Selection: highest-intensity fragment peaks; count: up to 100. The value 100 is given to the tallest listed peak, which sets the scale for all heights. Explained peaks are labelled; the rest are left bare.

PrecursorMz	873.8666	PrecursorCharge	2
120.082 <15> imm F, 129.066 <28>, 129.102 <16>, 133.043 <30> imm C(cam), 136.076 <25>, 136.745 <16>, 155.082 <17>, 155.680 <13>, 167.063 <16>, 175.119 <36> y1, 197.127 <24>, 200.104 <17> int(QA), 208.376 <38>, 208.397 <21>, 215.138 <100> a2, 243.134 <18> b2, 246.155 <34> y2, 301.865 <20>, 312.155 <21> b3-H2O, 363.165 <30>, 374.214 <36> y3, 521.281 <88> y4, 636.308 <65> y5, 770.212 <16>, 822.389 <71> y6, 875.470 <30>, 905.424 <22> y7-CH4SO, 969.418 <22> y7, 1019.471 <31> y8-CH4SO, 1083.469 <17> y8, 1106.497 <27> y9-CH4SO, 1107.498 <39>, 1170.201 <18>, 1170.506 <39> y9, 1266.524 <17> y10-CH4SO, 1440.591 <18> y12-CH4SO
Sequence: EISSC[Carbamidomethyl]SNM[Oxidation]WDFQAR
Assignment confidence: 0.99
Error: +2.8 ppm
Intensity explained: 66%
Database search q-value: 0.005
Measured neutral mass: 1745.719 Da
Order not shown by the fragments: E1-I2, S3-C5

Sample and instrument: The protease here was trypsin. Acquired on Q Exactive with HCD.